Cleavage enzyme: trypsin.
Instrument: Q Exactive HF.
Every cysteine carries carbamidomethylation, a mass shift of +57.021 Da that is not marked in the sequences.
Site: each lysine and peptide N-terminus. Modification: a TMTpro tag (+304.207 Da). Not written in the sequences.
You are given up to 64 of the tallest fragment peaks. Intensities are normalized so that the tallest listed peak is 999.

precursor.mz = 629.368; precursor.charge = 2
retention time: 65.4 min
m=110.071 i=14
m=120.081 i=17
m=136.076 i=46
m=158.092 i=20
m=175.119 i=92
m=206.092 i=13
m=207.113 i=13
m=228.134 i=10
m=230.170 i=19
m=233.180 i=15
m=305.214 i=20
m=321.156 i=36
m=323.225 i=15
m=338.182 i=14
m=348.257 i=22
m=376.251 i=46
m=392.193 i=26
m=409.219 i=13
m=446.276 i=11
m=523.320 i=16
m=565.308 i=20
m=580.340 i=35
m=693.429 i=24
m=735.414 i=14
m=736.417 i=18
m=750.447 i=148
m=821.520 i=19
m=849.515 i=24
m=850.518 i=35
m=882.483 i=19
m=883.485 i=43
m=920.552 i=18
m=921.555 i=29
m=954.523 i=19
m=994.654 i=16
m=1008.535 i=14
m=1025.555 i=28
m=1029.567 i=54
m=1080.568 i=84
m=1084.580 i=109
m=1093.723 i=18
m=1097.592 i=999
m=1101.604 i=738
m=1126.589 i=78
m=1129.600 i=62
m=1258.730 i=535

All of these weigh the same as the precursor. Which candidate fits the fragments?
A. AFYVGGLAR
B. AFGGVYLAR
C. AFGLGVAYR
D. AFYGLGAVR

C, i.e. AFGLGVAYR.

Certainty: 0.99
Explained peaks: {"750.447": "b5", "175.119": "y1", "136.076": "imm Y", "376.251": "b1", "321.156": "y2-NH3", "580.340": "b3", "392.193": "y3-NH3", "693.429": "b4", "849.515": "b6", "348.257": "a1", "158.092": "y1-NH3", "305.214": "tag ion", "565.308": "y5", "821.520": "a6", "882.483": "y8", "920.552": "b7", "120.081": "imm F", "523.320": "b2", "735.414": "y7", "338.182": "y2", "409.219": "y3"}